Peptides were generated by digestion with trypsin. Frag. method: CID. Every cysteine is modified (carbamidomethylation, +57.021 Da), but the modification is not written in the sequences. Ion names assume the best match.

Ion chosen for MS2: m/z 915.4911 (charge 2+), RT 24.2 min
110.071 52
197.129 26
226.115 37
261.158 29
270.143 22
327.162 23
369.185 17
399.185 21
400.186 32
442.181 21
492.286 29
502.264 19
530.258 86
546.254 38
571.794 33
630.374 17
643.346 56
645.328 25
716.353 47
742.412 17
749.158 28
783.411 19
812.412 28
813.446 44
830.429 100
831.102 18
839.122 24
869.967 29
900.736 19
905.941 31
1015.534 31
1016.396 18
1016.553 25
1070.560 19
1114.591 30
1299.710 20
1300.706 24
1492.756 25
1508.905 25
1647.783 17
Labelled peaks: [(530.258, "y4"), (643.346, "y5"), (742.412, "y6"), (813.446, "y7"), (1015.534, "y9"), (1114.591, "y10"), (830.429, "y15^2"), (716.353, "b7"), (1300.706, "b13"), (1070.560, "b11-H2O"), (270.143, "internal PAT"), (399.185, "internal PATE"), (546.254, "internal PATEF")]
Proposed peptide: AVPATEFVTTAVLPEER
Confidence: very likely, 90%
Formula: C82H132N20O27; Mass error: +5.8 ppm; Matched intensity: 44%; Bonds covered: 7 of 16